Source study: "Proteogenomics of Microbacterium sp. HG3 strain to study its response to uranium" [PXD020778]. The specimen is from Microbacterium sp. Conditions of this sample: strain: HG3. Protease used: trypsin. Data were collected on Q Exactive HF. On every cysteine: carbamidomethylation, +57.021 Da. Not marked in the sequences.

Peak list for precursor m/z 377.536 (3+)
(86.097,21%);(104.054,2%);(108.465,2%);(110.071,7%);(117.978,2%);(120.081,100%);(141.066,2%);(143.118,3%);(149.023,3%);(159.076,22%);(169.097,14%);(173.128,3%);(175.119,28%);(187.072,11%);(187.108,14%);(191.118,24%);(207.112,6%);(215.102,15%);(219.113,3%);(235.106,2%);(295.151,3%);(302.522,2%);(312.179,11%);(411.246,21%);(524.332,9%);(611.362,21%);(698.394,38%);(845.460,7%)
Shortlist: {"VDAFSSIVHR": "firm, 99%"}
Backbone bonds with an ion: 8 of 9 | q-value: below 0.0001
Fragment assignments:
(86.097,21%) "imm(L/I)";(104.054,2%) "?";(108.465,2%) "?";(110.071,7%) "imm(H)";(117.978,2%) "?";(120.081,100%) "imm(F)";(141.066,2%) "?";(143.118,3%) "?";(149.023,3%) "?";(159.076,22%) "internal DA-CO";(169.097,14%) "?";(173.128,3%) "?";(175.119,28%) "y1";(187.072,11%) "internal DA";(187.108,14%) "a2";(191.118,24%) "internal AF-CO";(207.112,6%) "internal FS-CO";(215.102,15%) "b2";(219.113,3%) "internal AF";(235.106,2%) "internal FS";(295.151,3%) "y2-NH3";(302.522,2%) "?";(312.179,11%) "y2";(411.246,21%) "y3";(524.332,9%) "y4";(611.362,21%) "y5";(698.394,38%) "y6";(845.460,7%) "y7"